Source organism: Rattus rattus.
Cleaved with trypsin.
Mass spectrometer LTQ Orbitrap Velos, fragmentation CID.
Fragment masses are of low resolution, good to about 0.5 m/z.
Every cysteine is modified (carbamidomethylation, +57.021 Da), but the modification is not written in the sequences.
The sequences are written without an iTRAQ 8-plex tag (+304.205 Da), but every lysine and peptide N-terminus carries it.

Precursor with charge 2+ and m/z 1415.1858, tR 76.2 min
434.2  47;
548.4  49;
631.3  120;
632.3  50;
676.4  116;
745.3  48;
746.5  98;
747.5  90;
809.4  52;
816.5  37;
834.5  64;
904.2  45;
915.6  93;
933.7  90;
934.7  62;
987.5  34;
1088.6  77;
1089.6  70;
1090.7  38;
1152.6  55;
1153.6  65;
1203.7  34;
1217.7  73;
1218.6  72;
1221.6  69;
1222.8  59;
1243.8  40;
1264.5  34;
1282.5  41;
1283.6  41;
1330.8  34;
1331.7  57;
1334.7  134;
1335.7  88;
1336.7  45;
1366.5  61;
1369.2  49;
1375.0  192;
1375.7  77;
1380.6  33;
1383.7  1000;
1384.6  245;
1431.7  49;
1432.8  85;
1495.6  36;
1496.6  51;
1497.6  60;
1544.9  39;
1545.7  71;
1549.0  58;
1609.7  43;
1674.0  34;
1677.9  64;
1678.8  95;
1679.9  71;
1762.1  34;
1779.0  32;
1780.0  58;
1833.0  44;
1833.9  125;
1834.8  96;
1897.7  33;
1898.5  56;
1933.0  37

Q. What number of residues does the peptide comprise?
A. It contains 21 residues.

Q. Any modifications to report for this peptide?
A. Yes, it carries oxidation on M20.

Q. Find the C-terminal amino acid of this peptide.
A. Arginine, R.

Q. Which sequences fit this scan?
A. ENQASVCQLTLETLENPEFM(ox)R
Certainty: almost certain
Lower-ranked matches: none close

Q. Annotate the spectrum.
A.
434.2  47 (b1);
548.4  49 (b2);
631.3  120 (n/a);
632.3  50 (n/a);
676.4  116 (b3);
745.3  48 (n/a);
746.5  98 (n/a);
747.5  90 (n/a);
809.4  52 (y6);
816.5  37 (b5-H2O);
834.5  64 (b5);
904.2  45 (n/a);
915.6  93 (b6-H2O);
933.7  90 (b6);
934.7  62 (b6 iso1);
987.5  34 (n/a);
1088.6  77 (n/a);
1089.6  70 (n/a);
1090.7  38 (n/a);
1152.6  55 (y9);
1153.6  65 (n/a);
1203.7  34 (b8-H2O);
1217.7  73 (n/a);
1218.6  72 (n/a);
1221.6  69 (b8);
1222.8  59 (b8 iso1);
1243.8  40 (n/a);
1264.5  34 (n/a);
1282.5  41 (n/a);
1283.6  41 (n/a);
1330.8  34 (n/a);
1331.7  57 (n/a);
1334.7  134 (b9);
1335.7  88 (b9 iso1);
1336.7  45 (n/a);
1366.5  61 (n/a);
1369.2  49 (n/a);
1375.0  192 (n/a);
1375.7  77 (n/a);
1380.6  33 (n/a);
1383.7  1000 (n/a);
1384.6  245 (n/a);
1431.7  49 (n/a);
1432.8  85 (n/a);
1495.6  36 (y12);
1496.6  51 (n/a);
1497.6  60 (n/a);
1544.9  39 (n/a);
1545.7  71 (n/a);
1549.0  58 (n/a);
1609.7  43 (n/a);
1674.0  34 (n/a);
1677.9  64 (b12);
1678.8  95 (n/a);
1679.9  71 (n/a);
1762.1  34 (n/a);
1779.0  32 (b13);
1780.0  58 (n/a);
1833.0  44 (n/a);
1833.9  125 (n/a);
1834.8  96 (n/a);
1897.7  33 (n/a);
1898.5  56 (n/a);
1933.0  37 (n/a)